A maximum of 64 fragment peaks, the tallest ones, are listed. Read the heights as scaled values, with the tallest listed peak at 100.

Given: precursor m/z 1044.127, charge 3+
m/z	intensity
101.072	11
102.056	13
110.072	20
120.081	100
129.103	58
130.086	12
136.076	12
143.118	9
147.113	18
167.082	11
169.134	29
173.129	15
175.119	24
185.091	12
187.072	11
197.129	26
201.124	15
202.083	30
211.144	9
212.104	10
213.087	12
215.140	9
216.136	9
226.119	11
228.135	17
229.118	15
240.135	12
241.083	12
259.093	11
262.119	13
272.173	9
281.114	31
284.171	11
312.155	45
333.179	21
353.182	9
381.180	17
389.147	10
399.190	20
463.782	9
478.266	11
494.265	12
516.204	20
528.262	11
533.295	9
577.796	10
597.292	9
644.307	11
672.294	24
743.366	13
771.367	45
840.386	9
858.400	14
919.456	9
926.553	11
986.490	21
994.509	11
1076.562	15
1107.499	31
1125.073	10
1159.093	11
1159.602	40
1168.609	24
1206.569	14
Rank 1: DREDGVVSKS(ph)VVDEEEAVGMEEQTVGEK (prob. 90%)
Calculated monoisotopic mass: 3129.3697 Da
Explained intensity: 33%
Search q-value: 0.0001
Source protein: L-fucose permease (NCU05897, Q7S511)
Protein positions: 442-469
Protein's organism: Neurospora crassa
Residues whose order the peaks leave open: D1-D4, G5-V6, S10-A17, G19-Q23, T24-V25, G26-E27
Identified fragments:
- 147.113: y1
- 333.179: y3
- 533.295: y5
- 1107.499: y10
- 1206.569: y11
- 516.204: b4
- 672.294: b6
- 771.367: b7
- 858.400: b8
- 986.490: b9
- 129.103: y1-H2O
- 130.086: y1-NH3
- 840.386: b8-H2O
- 528.262: b10-H3PO4++
- 577.796: b11-H3PO4++
- 743.366: a7
- 228.135: internal AVG
- 101.072: immonium Q
- 102.056: immonium E

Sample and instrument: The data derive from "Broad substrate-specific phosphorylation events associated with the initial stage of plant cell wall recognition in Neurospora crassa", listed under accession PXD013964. Taxonomy: Neurospora crassa. Digestion was done with trypsin. Tandem mass spectra were obtained on Q Exactive.